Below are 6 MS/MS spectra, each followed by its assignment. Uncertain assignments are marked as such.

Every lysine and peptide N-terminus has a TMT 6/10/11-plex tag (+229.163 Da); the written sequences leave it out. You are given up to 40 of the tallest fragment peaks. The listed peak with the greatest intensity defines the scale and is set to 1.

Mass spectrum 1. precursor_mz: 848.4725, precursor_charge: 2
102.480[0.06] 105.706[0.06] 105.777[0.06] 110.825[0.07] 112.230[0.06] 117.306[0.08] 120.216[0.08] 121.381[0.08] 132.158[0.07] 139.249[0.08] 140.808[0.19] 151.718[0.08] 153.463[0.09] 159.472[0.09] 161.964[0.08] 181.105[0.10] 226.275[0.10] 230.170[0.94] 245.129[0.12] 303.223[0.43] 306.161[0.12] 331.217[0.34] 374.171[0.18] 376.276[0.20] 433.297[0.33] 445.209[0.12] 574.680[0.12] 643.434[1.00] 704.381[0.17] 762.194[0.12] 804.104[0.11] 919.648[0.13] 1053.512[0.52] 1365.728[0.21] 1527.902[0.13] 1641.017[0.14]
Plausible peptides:
1. TPFEAYDPIGK 80%
2. none of these 20%
Peak assignments:
ion	m/z
y1	376.276
y2	433.297
y4	643.434
y10	1365.728
b1	331.217
b4	704.381
b7	1053.512
a1	303.223
PF internal	245.129
PFE internal	374.171
PFEA internal	445.209
tag ion	230.170

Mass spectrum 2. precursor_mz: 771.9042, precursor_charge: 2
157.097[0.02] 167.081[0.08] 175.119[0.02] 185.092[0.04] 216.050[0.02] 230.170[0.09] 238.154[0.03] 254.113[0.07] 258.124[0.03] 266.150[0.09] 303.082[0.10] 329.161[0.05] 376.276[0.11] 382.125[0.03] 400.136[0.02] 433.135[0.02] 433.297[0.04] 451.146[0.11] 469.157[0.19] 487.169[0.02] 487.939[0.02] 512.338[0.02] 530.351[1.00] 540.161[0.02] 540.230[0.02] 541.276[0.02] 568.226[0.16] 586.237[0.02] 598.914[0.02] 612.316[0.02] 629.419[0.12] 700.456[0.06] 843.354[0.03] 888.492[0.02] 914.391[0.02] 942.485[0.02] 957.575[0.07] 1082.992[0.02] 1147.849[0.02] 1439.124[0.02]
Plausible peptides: unidentified

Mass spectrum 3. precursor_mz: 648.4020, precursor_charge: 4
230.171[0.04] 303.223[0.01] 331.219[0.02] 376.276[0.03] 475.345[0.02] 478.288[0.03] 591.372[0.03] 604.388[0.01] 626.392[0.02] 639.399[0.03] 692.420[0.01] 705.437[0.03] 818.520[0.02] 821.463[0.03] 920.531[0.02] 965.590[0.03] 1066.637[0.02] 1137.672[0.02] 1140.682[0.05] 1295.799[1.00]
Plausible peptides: no confident match

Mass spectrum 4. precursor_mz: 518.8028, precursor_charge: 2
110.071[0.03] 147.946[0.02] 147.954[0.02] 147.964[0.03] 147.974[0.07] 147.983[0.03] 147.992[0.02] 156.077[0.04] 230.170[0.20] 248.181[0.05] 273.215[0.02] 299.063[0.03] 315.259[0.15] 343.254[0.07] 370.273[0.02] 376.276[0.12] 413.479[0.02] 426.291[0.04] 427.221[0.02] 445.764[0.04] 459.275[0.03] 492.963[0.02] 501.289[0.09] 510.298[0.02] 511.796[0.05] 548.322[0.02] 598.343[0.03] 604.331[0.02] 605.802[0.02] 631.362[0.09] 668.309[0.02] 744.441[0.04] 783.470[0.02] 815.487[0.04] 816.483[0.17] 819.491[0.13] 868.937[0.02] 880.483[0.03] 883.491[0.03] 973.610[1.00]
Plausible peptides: no peptide assigned

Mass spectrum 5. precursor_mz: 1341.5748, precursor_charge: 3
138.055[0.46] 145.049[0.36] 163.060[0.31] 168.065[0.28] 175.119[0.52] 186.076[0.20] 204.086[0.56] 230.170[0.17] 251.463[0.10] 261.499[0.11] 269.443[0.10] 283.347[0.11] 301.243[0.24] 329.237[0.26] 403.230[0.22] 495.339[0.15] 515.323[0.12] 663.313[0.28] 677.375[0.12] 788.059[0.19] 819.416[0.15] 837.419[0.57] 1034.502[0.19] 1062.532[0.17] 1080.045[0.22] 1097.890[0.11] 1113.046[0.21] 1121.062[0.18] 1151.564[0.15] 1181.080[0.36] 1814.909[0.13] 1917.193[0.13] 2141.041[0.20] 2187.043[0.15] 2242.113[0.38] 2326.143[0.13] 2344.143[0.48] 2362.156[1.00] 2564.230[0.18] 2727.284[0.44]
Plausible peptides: unknown

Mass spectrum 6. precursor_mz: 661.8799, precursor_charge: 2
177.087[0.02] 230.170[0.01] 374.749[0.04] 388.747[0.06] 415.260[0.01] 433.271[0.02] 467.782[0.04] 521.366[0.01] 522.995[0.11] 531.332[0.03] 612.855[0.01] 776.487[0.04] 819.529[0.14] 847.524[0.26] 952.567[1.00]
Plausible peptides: unknown

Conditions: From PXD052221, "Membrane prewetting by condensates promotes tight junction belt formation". Sample from Canis lupus familiaris. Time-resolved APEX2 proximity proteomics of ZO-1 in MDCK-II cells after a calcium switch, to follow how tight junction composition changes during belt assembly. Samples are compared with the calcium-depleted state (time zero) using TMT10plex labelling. enzyme=trypsin. The mass spectrometer was Orbitrap Fusion Lumos.